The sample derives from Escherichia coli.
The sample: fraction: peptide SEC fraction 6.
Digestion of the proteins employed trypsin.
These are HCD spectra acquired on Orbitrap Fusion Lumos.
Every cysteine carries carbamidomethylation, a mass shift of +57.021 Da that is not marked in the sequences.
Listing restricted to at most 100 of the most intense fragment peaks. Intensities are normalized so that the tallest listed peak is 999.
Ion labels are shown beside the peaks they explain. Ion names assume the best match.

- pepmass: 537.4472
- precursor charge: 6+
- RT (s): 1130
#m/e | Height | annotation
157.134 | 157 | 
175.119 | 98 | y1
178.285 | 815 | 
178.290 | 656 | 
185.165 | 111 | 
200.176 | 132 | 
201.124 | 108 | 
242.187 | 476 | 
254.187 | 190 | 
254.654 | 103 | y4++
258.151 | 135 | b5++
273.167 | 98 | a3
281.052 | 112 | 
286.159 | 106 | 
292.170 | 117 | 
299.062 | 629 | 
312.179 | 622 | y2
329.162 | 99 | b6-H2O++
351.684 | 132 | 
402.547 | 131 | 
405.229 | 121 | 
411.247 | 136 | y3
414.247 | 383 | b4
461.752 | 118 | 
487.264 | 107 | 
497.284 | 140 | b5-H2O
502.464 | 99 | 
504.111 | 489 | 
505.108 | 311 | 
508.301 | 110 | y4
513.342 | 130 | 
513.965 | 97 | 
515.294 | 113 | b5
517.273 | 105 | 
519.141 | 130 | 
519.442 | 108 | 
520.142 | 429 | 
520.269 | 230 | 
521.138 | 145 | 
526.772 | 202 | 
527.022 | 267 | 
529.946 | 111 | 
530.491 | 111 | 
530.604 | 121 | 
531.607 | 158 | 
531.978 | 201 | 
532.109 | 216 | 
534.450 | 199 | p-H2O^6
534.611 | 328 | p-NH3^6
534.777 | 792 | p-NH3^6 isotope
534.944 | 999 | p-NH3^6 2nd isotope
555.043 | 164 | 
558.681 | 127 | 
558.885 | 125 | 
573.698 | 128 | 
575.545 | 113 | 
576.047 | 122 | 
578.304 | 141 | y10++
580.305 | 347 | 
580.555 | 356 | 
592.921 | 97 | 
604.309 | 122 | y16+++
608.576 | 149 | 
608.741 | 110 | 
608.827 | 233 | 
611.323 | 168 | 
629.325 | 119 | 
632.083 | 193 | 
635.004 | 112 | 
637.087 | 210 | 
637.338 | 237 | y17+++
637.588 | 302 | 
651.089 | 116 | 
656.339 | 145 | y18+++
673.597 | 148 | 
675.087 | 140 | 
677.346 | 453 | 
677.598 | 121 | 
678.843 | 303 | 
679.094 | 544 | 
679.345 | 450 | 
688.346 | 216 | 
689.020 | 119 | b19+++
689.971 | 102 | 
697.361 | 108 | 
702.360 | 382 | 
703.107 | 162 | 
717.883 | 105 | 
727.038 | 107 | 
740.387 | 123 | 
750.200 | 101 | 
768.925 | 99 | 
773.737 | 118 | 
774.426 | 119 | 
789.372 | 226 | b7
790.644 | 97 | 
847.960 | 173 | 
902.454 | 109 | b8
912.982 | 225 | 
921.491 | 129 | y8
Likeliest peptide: RGSLTCNLTIHGVQGHVAYPHLADNPVHR
Probability: 0.90
Modified residues: only the fixed ones
Theoretical neutral mass: 3218.6268 Da
Share of listed intensity explained: 26%
Backbone bonds with an ion: 13 of 28
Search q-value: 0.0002
Protein: Succinyl-diaminopimelate desuccinylase (dapE, Q8XBE0)
Protein positions: 178-206
Species: Escherichia coli
Neutral mass: 3218.640 Da